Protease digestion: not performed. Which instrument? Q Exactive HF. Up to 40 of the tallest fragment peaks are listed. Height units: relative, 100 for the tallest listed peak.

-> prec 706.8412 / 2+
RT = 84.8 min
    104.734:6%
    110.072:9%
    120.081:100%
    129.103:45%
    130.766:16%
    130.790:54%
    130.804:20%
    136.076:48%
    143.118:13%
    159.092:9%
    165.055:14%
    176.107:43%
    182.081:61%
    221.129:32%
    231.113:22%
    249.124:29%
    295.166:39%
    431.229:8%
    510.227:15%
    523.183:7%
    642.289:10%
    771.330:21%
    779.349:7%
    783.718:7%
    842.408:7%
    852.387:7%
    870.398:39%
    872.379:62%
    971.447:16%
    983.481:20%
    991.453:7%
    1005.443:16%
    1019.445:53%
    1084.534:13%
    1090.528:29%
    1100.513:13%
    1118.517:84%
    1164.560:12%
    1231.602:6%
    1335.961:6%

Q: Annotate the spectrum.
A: y1+ (182.081) | y2+ (295.166) | y9+ (1164.560) | b2+ (249.124) | b7+ (872.379) | b8+ (1019.445) | b8++ (510.227) | b9+ (1118.517) | b10+ (1231.602) | b2-H2O+ (231.113) | b9-H2O+ (1100.513) | a2+ (221.129) | a8+ (991.453) | a9+ (1090.528) | imm. H (110.072) | imm. F (120.081) | imm. Y (136.076)

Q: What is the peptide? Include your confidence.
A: FTEEDLHFVLY, probability 99%

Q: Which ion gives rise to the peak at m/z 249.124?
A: m/z 249.124 represents b2+, namely the first 2 residues (FT), charge 1+.

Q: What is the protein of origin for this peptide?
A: PR domain zinc finger protein 14 (PRDM14, Q9GZV8), residues 197 to 207.